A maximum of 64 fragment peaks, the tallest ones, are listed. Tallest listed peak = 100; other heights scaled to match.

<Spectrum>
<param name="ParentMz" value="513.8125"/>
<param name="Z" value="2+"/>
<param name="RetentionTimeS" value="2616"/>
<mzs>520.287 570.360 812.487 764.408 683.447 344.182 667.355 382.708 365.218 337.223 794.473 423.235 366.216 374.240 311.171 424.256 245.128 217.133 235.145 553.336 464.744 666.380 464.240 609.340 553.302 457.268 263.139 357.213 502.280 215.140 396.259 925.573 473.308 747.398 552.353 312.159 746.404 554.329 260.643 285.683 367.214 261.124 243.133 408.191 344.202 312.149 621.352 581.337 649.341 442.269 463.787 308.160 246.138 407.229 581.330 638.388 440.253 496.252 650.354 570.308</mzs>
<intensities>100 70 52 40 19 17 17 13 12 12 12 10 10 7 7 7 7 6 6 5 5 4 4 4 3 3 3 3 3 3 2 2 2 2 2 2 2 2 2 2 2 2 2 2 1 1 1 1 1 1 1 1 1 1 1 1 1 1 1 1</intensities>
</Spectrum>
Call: TIEIPVNLK, probability 99%
Modifications: none
Error: -1.6 ppm
Bonds covered: 6 of 8
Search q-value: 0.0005
Protein match: Membrane protein (CE91St7_17410, A0A076IZG6)
Position in protein: 93-101
Peak labels: y3 = 374.240 | y4 = 473.308 | y5 = 570.360 | y5++ = 285.683 | y6 = 683.447 | y7 = 812.487 | y8 = 925.573 | b2 = 215.140 | b3 = 344.182 | b4 = 457.268 | y3-NH3 = 357.213 | y5-NH3 = 553.336 | y7-H2O = 794.473 | int(PVN) = 311.171 | int(IPVN) = 424.256

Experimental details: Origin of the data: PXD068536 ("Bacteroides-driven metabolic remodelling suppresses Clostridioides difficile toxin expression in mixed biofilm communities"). Sample from Phocaeicola dorei CL02T00C15. Experimental condition: strain: CL02T00C15; medium: SAB+ broth. Protease: trypsin. These spectra were measured on timsTOF Pro.